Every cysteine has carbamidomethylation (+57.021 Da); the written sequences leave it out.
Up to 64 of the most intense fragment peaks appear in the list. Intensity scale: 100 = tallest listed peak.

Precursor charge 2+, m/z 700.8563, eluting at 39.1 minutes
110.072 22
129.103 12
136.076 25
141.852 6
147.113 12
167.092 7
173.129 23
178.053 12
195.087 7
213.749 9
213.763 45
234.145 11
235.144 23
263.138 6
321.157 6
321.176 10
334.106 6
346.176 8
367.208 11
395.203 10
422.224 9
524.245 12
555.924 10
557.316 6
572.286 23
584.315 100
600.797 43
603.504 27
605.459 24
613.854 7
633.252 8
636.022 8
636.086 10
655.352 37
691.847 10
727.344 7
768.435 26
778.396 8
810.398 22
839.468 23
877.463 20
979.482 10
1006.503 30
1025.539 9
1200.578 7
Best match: SLGHEVNELTSSK (99%)
PTMs: none | Molecular formula: C58H97N17O23 | Monoisotopic mass: 1399.6943 Da | Intensity explained: 37% | From protein: Girdin (Ccdc88a, Q5SNZ0)
Fragment ions: 110.072 is imm H, 129.103 is y1-H2O, 147.113 is y1, 173.129 is a2, 234.145 is y2, 321.176 is y3, 367.208 is a4, 395.203 is b4, 422.224 is y4, 524.245 is b5, 572.286 is y10^2, 600.797 is y11^2, 691.847 is p-H2O^2, 778.396 is y7, 877.463 is y8, 979.482 is b9, 1006.503 is y9, 1200.578 is y11

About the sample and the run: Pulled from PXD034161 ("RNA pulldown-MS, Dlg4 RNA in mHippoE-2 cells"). The biological source of the sample is Mus musculus. The study seeks RNA-binding proteins that prefer m6A-modified RNA, using a biotinylated RNA bait from a known m6A site in the Dlg4 (PSD-95) mRNA 3'-UTR. Lysates of a mouse hippocampal cell line were pulled down with m6A-RNA, unmodified A-RNA or no RNA, and the eluates were compared by proteomics. Experimental condition: strain: mHippoE-2; material: hippocampal cell line lysate; extract: RNA pulldown, streptavidin-agarose, biotin elution. Digestion: trypsin. MS instrument: Q Exactive HF.